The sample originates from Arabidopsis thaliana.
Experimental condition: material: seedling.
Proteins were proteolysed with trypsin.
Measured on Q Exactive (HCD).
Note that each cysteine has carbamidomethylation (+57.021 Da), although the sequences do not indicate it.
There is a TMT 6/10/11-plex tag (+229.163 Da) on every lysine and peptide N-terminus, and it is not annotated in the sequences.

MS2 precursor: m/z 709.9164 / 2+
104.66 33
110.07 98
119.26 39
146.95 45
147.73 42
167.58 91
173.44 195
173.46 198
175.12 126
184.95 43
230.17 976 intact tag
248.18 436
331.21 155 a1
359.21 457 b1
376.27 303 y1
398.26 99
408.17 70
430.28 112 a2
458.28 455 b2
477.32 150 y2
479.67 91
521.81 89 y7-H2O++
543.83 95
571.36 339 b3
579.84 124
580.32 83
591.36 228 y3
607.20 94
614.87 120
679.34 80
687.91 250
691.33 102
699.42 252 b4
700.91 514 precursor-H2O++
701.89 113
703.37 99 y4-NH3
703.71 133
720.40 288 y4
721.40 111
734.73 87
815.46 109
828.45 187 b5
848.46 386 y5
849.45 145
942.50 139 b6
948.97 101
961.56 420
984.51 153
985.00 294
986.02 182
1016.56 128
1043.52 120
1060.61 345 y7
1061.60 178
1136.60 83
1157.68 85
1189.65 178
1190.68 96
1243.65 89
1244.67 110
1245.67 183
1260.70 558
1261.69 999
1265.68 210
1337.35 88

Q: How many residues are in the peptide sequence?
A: Its length is 8 residues.

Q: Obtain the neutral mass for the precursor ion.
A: 1417.818 Da; that is (m/z − 1.00728) times 2.

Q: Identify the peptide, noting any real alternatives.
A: EVLQENTK (0.99)

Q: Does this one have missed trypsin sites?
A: Count: 0.

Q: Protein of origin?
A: Exosome complex component RRP41 homolog (RRP41, Q9SP08), residues 226 to 233.

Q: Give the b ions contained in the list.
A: b1, b2, b3, b4, b5 and b6.

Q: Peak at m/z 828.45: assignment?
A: Assignment for m/z 828.45: b5, i.e. the first 5 residues (EVLQE), charge 1+.